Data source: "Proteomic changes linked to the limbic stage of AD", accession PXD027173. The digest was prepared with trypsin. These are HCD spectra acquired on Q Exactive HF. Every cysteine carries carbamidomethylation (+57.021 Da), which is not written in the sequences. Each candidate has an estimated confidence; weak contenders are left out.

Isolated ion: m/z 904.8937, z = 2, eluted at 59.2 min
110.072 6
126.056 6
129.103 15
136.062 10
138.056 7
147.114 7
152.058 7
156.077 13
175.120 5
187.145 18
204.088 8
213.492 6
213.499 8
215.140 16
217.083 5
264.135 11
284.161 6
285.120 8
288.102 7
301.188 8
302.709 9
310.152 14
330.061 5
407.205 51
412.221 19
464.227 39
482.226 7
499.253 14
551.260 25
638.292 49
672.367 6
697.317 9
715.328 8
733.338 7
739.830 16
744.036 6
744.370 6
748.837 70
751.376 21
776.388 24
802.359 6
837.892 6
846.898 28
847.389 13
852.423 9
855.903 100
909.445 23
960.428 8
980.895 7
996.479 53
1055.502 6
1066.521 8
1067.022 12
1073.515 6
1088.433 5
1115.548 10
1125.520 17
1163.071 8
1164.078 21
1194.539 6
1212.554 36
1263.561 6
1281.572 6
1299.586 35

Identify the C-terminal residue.
Histidine, written H.

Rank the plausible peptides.
TLS(+79.97)QSSESGTLSSGPPGH (confident)

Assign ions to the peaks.
* 110.072 = imm(H)
* 156.077 = y1
* 187.145 = a2
* 215.140 = b2
* 217.083 = internal-SE
* 284.161 = b3-H3PO4
* 310.152 = y3
* 407.205 = y4
* 412.221 = b4-H3PO4
* 464.227 = y5
* 499.253 = b5-H3PO4
* 551.260 = y6
* 638.292 = y7
* 715.328 = b7-H3PO4
* 748.837 = y16-H3PO4 2+
* 751.376 = y8
* 802.359 = b8-H3PO4
* 852.423 = y9
* 855.903 = prec-H3PO4 2+
* 909.445 = y10
* 960.428 = b10-H3PO4
* 996.479 = y11
* 1073.515 = b11-H3PO4
* 1125.520 = y12
* 1194.539 = y13-H2O
* 1212.554 = y13
* 1281.572 = y14-H2O
* 1299.586 = y14

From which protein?
Protein NDRG2 (NDRG2, Q9UN36), residues 348 to 365.

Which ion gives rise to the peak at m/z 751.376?
The signal at m/z 751.376 corresponds to y8, namely the last 8 residues (LSSGPPGH), charge 1+.